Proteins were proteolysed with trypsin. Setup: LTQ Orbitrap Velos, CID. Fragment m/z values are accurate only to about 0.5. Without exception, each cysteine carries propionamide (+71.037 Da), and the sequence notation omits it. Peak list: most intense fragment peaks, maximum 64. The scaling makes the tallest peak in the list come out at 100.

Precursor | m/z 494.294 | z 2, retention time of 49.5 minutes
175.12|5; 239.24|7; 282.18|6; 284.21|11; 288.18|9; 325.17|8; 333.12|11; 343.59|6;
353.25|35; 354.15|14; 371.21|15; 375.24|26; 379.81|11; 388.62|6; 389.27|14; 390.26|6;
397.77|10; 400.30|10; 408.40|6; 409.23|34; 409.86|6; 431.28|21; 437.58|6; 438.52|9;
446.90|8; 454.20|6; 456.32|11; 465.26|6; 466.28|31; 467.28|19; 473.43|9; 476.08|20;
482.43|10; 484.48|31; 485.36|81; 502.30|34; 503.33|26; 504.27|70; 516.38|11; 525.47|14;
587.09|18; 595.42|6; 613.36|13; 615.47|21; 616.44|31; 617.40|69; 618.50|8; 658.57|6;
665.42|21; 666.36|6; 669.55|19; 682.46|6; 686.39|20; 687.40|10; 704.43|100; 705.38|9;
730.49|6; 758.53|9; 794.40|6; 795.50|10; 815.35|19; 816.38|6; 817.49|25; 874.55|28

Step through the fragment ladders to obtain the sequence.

Given a precursor m/z of 494.294 and a charge of 2+, the neutral mass equals 986.573 Da.

The y ladder begins at 19.018 (water plus a proton) and is read from the C-terminus:
y1 175.12: +156.10 = R
y2 288.18: +113.06 = L/I
y3 375.24: +87.06 = S
y4 504.27: +129.03 = E
y5 617.40: +113.13 = L/I
y6 704.43: +87.03 = S
y7 817.49: +113.06 = L/I
y8 874.55: +57.06 = G
MH+ - last y ion: 113.03 = L/I

b ladder as read from the N-terminus, with a proton (1.007) as the base:
b ion 284.21: +283.20 = possibly P + W
b ion 371.21: +87.00 = S
b ion 484.48: +113.27 = L/I
b ion 613.36: +128.88 = E
Mass difference, last b ion to MH+ minus H2O: 356.21 = a gap (residues unknown)

The spectrum is assigned to LGLSLESIR, calculated mass 986.576 Da. The steps do not tell L from I, so the letters chosen there are not shown by the ladders.

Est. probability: 99%
Peak labels: 175.12 -> y1, 284.21 -> b3, 288.18 -> y2, 371.21 -> b4, 375.24 -> y3, 409.23 -> y7++, 456.32 -> a5, 466.28 -> b5-H2O, 484.48 -> b5, 485.36 -> precursor-H2O++, 504.27 -> y4, 595.42 -> b6-H2O, 613.36 -> b6, 617.40 -> y5, 618.50 -> y5 M+1, 682.46 -> b7-H2O, 686.39 -> y6-H2O, 704.43 -> y6, 705.38 -> y6 M+1, 795.50 -> b8-H2O, 817.49 -> y7, 874.55 -> y8